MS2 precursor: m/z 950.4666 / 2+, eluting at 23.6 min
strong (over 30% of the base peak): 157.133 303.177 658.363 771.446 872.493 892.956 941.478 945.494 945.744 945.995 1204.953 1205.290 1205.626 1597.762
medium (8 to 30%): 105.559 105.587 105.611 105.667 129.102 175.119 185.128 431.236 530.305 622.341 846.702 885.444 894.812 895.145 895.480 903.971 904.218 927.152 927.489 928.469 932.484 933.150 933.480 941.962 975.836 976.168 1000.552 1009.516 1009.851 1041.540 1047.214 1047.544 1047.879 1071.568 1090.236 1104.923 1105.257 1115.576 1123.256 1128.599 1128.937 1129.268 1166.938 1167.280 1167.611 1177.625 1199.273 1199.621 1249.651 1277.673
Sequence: DGNWVTSVRPTTPADQR
Match confidence: 90%
Precursor mass error: -2.5 ppm
Intensity explained: 18%
From protein: Lipoprotein (Amuc_0700, B2UQ02)
Observed mass: 1898.919 Da
Annotation:
* 303.18 = y2
* 1597.76 = b15
* 892.96 = y16 2+
* 941.96 = precursor-NH3 2+
* 175.12 = y1
* 1041.54 = y9
* 885.44 = y8

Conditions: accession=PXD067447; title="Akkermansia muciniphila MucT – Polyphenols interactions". The material is from Akkermansia muciniphila ATCC BAA-835. The sample: strain: MucT (ATCC BAA-835); material: cells; medium: basal medium; treatment: vehicle control; time: 21 h. Proteolytic enzyme: trypsin. Fragmentation was carried out by HCD, with Orbitrap Exploris 480 as the instrument.